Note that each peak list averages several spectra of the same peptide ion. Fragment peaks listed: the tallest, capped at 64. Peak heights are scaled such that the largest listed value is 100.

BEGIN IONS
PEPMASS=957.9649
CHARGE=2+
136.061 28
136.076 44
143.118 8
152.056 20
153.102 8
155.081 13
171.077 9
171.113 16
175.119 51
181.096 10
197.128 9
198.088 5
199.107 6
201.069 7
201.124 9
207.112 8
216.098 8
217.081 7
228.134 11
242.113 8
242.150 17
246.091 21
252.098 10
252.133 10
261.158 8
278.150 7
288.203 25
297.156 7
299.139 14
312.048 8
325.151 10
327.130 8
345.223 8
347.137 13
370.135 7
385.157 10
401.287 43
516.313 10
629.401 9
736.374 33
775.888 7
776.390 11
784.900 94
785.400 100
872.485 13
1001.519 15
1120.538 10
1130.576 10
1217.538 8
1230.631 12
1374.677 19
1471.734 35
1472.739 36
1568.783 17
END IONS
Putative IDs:
1. MNTPPGSTQENEIDLLR (confident, 99%)
Modified residues: none; Formula: C79H131N23O30S; Theoretical neutral mass: 1913.9153 Da; Share of listed intensity explained: 67%; Organism: Escherichia coli; Order not shown by the fragments: M1-N2, G6-S7, T8-Q9, N11-E12
What each peak is: 155.081 = PG internal | 171.113 = TP-CO internal | 175.119 = y1+ | 181.096 = TP-H2O internal | 198.088 = NT-H2O internal | 199.107 = TP internal | 216.098 = NT internal | 242.113 = PGS internal | 246.091 = b2+ | 252.133 = PPG internal | 288.203 = y2+ | 347.137 = b3+ | 401.287 = y3+ | 516.313 = y4+ | 629.401 = y5+ | 736.374 = y13++ | 775.888 = y14-H2O++ | 776.390 = y14-NH3++ | 784.900 = y14++ | 785.400 = y14++ isotope | 872.485 = y7+ | 1001.519 = y8+ | 1230.631 = y10+ | 1374.677 = y12+ | 1471.734 = y13+ | 1472.739 = y13+ isotope | 1568.783 = y14+

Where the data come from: Organism(s): Escherichia coli. Fragmentation = HCD.